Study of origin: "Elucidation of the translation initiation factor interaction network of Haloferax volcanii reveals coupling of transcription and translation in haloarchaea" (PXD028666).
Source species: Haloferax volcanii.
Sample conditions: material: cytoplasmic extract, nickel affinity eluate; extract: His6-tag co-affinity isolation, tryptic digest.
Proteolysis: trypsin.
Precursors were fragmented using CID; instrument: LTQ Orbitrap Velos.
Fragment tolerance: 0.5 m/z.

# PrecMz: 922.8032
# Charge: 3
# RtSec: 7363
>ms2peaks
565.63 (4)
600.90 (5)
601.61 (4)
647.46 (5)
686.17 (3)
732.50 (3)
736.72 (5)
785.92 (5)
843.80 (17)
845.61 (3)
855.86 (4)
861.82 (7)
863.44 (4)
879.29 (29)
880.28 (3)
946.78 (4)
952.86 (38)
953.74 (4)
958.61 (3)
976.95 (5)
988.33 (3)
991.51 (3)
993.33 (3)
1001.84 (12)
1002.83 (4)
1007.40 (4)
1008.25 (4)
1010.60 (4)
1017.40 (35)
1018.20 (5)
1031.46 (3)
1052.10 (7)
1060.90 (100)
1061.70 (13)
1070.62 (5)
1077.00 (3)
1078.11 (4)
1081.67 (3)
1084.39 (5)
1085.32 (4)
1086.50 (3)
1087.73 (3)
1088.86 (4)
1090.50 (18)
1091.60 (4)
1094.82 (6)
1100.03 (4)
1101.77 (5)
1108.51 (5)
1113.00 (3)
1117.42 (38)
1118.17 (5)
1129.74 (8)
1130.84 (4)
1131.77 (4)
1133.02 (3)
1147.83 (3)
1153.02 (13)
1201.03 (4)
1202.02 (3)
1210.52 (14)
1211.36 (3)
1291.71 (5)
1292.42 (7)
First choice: ALYDALSEFADVTAVAPATDQSAVGRK, 0.99
PTMs: none
Chemical formula: C121H192N32O42
Cleavages seen: 9 of 26
From protein: 5'-nucleotidase SurE (surE1, D4GXG7)
Location: 21-47
Organism: Haloferax volcanii
Observed mass: 2765.388 Da
Peak labels: y21 2+ at 1060.90 | y19 2+ at 952.86 | y22 2+ at 1117.42 | y20 2+ at 1017.40 | y18 2+ at 879.29 | y17 2+ at 843.80 | y24 2+ at 1210.52 | y23 2+ at 1153.02 | y11 at 1129.74 | b6 at 647.46 | y11 iso1 at 1130.84 | b9 at 1010.60 | b8 at 863.44